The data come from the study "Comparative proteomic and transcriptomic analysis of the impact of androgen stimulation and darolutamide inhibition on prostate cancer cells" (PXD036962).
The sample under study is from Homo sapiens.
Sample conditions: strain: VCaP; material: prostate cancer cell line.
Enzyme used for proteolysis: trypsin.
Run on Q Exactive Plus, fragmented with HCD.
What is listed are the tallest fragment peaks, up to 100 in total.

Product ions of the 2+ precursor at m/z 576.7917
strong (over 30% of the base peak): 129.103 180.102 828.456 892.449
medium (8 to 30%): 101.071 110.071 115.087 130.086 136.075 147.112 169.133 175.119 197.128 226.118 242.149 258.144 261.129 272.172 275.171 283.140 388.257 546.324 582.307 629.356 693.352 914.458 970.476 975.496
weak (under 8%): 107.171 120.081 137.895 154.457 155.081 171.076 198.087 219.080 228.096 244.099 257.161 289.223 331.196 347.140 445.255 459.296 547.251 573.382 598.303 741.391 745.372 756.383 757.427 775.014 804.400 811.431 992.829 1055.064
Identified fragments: 101.07 (imm(Q)), 129.10 (y1-H2O), 130.09 (y1-NH3), 147.11 (y1), 197.13 (b2-CH4SO), 257.16 (y2-H2O), 258.14 (y2-NH3), 261.13 (b2), 275.17 (y2), 347.14 (internal-M[+15.9949]AQ), 388.26 (y3), 459.30 (y4), 546.32 (y5), 693.35 (y6), 804.40 (y7-NH3), 828.46 (y8-CH4SO), 892.45 (y8), 975.50 (y9-CH4SO)
First choice: IM[+15.9949]AQM[+15.9949]SALQK (99%)
Mods: oxidation on M2 and oxidation on M5
Formula: C47H85N13O16S2
Monoisotopic mass: 1151.5679 Da
Precursor mass error: +0.9 ppm
Backbone bonds with an ion: 7 of 9
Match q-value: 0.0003
Protein: E3 ubiquitin-protein ligase UBR1 (UBR1, Q8IWV7)
Protein positions: 1033-1042
Order not shown by the fragments: I1-M2, A3-Q4